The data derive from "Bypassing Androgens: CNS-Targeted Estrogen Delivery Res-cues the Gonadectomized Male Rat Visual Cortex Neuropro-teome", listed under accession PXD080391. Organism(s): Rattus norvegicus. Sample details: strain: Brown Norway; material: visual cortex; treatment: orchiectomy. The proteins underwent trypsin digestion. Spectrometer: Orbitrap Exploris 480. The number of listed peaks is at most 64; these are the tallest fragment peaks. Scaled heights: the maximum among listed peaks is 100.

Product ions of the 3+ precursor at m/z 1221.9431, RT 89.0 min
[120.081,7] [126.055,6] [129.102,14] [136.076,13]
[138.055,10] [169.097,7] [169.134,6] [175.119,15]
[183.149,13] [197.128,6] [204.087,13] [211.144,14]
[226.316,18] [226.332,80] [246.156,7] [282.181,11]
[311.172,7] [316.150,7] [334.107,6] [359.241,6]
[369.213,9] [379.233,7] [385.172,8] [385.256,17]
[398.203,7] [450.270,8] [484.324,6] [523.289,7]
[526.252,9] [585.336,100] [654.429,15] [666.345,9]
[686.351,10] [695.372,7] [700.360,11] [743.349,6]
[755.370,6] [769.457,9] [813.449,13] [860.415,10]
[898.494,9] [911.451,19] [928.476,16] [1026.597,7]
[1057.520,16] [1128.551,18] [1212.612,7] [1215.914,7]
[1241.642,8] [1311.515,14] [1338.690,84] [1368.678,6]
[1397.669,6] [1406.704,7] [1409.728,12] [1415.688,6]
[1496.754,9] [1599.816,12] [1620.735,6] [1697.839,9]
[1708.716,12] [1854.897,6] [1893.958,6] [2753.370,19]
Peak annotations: y1+ 175.119 | y2+ 246.156 | y3+ 359.241 | y5+ 585.336 | y6+ 700.360 | y7+ 813.449 | y8+ 928.476 | y9+ 1057.520 | y10+ 1128.551 | y11+ 1241.642 | y12+ 1338.690 | y13+ 1409.728 | y14+ 1496.754 | y16+ 1697.839 | y18+ 1893.958 | y27+ 2753.370 | b4+ 385.172 | b7+ 666.345 | b10+ 911.451 | y27-NH3++ 1368.678 | int PA 169.097 | int PV-CO 169.134 | int PL-CO 183.149 | int PV 197.128 | int PL 211.144 | int APL 282.181 | int PVN 311.172 | int PLAS 369.213 | int PAPL 379.233 | int SPVN 398.203 | int PAPLA 450.270 | int PPAGSL 523.289 | int PLAED 526.252 | immonium Y 136.076
First choice: SEPAPLASSAPPAGSLYSSPVNSSAPLAEDIDPELAR
Assignment confidence: near certain
Modifications: none
Formula: C159H251N41O58
Mass error: +3.4 ppm
Share of listed intensity explained: 60%
Bonds covered: 18 of 36
Protein's organism: Rattus norvegicus
Order not fixed by the main ion series: S1-A4, P5-A7, S8-A10, P11-S19, P20-V21, N22-S23, P33-E34
Likely co-fragmented peptide: SMDFEEAERSEPTQALELTEDDIKEDGIVPLR (3+, m/z 1221.58): b3+ 334.107 | y3+ 385.256 | y4+ 484.324 | y6+ 654.429 | y7+ 769.457 | y8+ 898.494 | y9+ 1026.597 | b11+ 1311.515 | y14+ 1599.816 | b15+ 1708.716